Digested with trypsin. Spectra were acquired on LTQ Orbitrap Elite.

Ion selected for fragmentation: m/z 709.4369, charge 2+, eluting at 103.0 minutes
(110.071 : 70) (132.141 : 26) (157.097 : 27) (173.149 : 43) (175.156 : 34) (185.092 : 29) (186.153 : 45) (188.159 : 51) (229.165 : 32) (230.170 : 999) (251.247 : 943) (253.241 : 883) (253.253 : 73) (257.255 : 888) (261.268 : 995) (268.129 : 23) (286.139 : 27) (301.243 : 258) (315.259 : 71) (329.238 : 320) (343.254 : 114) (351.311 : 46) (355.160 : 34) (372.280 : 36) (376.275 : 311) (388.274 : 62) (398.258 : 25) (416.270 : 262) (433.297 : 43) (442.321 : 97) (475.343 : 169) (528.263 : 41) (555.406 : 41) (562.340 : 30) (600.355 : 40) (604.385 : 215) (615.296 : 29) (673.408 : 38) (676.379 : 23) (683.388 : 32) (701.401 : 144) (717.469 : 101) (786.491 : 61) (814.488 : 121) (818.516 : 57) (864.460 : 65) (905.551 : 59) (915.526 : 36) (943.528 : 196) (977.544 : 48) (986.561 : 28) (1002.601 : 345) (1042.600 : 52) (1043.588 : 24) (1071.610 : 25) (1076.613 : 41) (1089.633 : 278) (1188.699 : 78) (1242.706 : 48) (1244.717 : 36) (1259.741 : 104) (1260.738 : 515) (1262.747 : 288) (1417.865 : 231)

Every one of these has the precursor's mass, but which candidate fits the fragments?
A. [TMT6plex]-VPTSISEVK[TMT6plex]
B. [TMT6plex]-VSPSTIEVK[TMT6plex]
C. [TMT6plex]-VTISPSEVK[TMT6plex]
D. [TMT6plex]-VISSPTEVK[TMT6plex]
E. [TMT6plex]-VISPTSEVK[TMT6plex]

Best fit: B

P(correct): 99%
Peak assignments:
ion	m/z
tag ion	230.170
int. PST-H2O	268.129
int. PST	286.139
a1	301.243
b1	329.238
y1	376.275
a2	388.274
b2-H2O	398.258
b2	416.270
y2	475.343
int. PSTIE	528.263
b4	600.355
y3	604.385
a5	673.408
b5-H2O	683.388
b5	701.401
y4	717.469
a6	786.491
b6	814.488
y5	818.516
y6	905.551
b7	943.528
y7	1002.601
b8	1042.600
y8	1089.633
precursor	1417.865